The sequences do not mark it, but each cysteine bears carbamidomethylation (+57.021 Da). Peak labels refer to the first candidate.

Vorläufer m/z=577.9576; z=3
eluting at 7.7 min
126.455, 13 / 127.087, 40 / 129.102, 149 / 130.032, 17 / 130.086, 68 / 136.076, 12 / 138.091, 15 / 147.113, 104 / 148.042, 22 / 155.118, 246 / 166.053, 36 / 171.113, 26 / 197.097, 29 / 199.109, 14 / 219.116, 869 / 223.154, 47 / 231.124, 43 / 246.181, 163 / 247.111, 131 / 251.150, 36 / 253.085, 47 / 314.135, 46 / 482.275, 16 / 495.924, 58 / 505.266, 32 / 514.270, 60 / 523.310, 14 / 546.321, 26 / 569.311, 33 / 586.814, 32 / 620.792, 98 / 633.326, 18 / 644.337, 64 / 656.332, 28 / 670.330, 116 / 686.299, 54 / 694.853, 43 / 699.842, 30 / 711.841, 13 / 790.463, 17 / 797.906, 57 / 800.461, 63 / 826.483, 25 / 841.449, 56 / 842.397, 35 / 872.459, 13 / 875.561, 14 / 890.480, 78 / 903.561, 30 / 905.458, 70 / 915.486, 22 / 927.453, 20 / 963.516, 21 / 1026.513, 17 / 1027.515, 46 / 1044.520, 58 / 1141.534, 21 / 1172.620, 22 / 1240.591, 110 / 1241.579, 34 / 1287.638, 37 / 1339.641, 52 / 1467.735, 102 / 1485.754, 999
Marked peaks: 147.11 (y1 +K), 246.18 (y2 +V), 800.46 (y7), 915.49 (y8 +D), 1044.52 (y9 +E), 1172.62 (y10 +K), 586.81 (y10^2), 1287.64 (y11 +D), 644.34 (y11^2), 694.85 (y12^2 +T), 1485.75 (y13 +P), 495.92 (y13^3), 247.11 (b2 +M[+15.9949]V), 129.10 (y1-H2O), 130.09 (y1-NH3), 1026.51 (y9-H2O), 1027.52 (y9-NH3), 1467.74 (y13-H2O), 670.33 (b6-H2O), 1339.64 (b12-H2O), 219.12 (a2), 171.11 (internal PT-CO), 199.11 (internal PT), 314.14 (internal PTD), 686.30 (internal PTDKED)
Proposed sequence: M[+15.9949]VPTDKEDRPATEVK
Chance of being right: 99%
Next best: none found
Modifications: oxidation on M1
Intensity explained: 68%
Protein match: Peptidyl-prolyl cis-trans isomerase (SMACR_01262, A0A8S8ZS96)
Species: Sordaria macrospora
Neutral mass: 1730.851 Da
Specificity: one end was not made by the enzyme

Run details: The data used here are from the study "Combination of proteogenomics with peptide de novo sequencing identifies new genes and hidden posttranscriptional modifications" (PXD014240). The sample was prepared from Sordaria macrospora. The sample: strain: R19027 (wild type); genotype: wild type; genome: PRJNA391581; material: mycelium; time: 7 days; medium: BMM liquid medium; method: trypsin digestion, pH 8. The proteins were cleaved with trypsin.